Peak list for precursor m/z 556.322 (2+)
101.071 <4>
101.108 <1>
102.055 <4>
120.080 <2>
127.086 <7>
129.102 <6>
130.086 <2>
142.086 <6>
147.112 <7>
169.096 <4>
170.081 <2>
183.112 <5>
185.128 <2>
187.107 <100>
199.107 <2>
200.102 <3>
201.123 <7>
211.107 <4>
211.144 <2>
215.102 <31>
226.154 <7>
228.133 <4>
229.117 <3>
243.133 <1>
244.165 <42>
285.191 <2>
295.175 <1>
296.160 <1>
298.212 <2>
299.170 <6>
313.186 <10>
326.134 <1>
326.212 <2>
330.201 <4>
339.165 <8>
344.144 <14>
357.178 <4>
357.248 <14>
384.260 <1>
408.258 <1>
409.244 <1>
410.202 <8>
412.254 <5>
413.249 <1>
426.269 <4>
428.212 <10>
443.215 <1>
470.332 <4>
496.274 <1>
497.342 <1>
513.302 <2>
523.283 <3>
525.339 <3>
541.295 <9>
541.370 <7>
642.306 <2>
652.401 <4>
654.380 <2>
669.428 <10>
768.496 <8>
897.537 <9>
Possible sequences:
- DVEVQALLPK, probability 0.99
Modified residues: none
Calculated mass: 1110.6285 Da
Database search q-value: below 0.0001
Protein match: Nuclear migration protein nudC (Dmel\CG31251, Q8IN95)
Neutral mass: 1110.629 Da
What each peak is:
187.107 → a(2)+
244.165 → y(2)+
215.102 → b(2)+
344.144 → b(3)+
357.248 → y(3)+
428.212 → internal EVQA
313.186 → internal QAL
669.428 → y(6)+
897.537 → y(8)+
339.165 → internal EVQ-H2O
768.496 → y(7)+
541.370 → y(5)+
226.154 → y(2)-H2O+
201.123 → internal VE-CO
147.112 → y(1)+
299.170 → internal VQA
129.102 → y(1)-H2O+
412.254 → internal VQAL
102.055 → imm E
426.269 → internal QALL
652.401 → y(6)-NH3+
101.071 → imm Q
357.178 → internal EVQ
470.332 → y(4)+
211.107 → internal VE-H2O
228.133 → internal VQ
200.102 → internal QA
229.117 → internal VE
130.086 → y(1)-NH3+
298.212 → internal ALL
185.128 → internal AL
211.144 → internal LP
642.306 → b(6)+
101.108 → imm K
443.215 → b(4)+
326.134 → b(3)-H2O+

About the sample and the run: The origin of the sample is Drosophila melanogaster. Enzymatic digestion was performed using trypsin. Fragment spectra were generated by HCD and measured on Q Exactive.